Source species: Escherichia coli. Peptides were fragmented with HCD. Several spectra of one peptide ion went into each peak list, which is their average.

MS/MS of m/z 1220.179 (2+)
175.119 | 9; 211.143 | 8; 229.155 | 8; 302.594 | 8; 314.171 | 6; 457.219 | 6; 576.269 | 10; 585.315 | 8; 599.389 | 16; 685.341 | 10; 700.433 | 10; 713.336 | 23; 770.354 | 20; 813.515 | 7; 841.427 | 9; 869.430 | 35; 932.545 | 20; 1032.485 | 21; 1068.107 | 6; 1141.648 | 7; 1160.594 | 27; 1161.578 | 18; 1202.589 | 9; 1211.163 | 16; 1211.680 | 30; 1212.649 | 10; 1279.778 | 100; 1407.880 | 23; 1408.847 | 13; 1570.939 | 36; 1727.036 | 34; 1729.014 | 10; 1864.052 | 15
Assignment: ASFGNVHGVYKPGNVVLTPTILR
How sure: 90%
Competing matches: none close
Chemical formula: C112H179N31O30 | Monoisotopic mass: 2438.3434 Da | Cleavages seen: 10 of 22 | Protein: Fructose-bisphosphate aldolase class 2 (fbaA, P0AB71) | Position in protein: 221-243 | Organism: Escherichia coli | Order not shown by the fragments: A1-V6, P12-V16, P19-L22
Annotated peaks: 175.119 y1, 457.219 int(HGVY), 576.269 b6, 599.389 y5, 685.341 a7, 700.433 y6, 713.336 b7, 770.354 b8, 813.515 y7, 841.427 a9, 869.430 b9, 932.545 y17 2+, 1032.485 b10, 1160.594 b11, 1161.578 b11 iso1, 1211.163 precursor-H2O 2+, 1211.680 precursor-NH3 2+, 1279.778 y12, 1407.880 y13, 1570.939 y14, 1727.036 y16, 1864.052 y17